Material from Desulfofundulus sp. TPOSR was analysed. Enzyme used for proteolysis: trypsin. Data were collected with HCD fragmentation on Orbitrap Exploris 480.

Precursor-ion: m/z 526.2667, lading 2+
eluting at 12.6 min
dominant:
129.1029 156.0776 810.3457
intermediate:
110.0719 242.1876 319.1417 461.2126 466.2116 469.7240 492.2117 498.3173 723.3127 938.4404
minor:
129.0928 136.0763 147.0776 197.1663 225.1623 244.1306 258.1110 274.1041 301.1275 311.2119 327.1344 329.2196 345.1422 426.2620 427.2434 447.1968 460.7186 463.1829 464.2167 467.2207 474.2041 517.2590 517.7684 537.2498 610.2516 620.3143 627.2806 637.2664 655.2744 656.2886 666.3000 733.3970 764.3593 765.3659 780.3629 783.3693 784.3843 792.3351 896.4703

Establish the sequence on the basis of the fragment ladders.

At charge 2+, a precursor m/z of 526.2667 gives a neutral mass of 1050.519 Da.

y series (read from the C-terminus; start 19.018, water plus a proton):
y1 156.0776: +137.0598 = H
y2 319.1417: +163.0641 = Y
y3 466.2116: +147.0699 = F
y4 537.2498: +71.0382 = A
y ion 723.3127: +186.0629 = a gap that may be W, or A + D, or E + G (this step gives no order)
y ion 810.3457: +87.0330 = S
y ion 938.4404: +128.0947 = K
From the final y ion to the full peptide (MH+): 113.09 = L/I

b ladder as read from the N-terminus, with a proton (1.007) as the base:
b2 242.1876: +241.1803 = a gap that may be K + L/I (this step gives no order)
b3 329.2196: +87.0320 = S
b ion 733.3970: +404.1774 = a gap, not read here
Gap between the last b ion and the whole peptide (MH+, less water): 300.12 = a gap that may be H + Y, or N + W (this step gives no order)

From these steps alone: LKS[gap 186.0629]AFYH. L = Leu or Ile.

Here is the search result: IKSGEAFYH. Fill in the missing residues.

186.0629: GE, 186.064 by calculation
Whole peptide: calculated 1050.513 Da, measured 1050.519.

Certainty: 0.99
Annotated peaks:
110.07 → imm. H
136.08 → imm. Y
156.08 → y1
225.16 → b2-NH3
242.19 → b2
258.11 → GEA internal
274.10 → SGE internal
311.21 → b3-H2O
319.14 → y2
329.22 → b3
345.14 → SGEA internal
460.72 → y8-H2O^2
461.21 → y8-NH3^2
466.21 → y3
469.72 → y8^2
517.26 → parent-H2O^2
537.25 → y4
723.31 → y6
733.40 → b7
792.34 → y7-H2O
810.35 → y7
938.44 → y8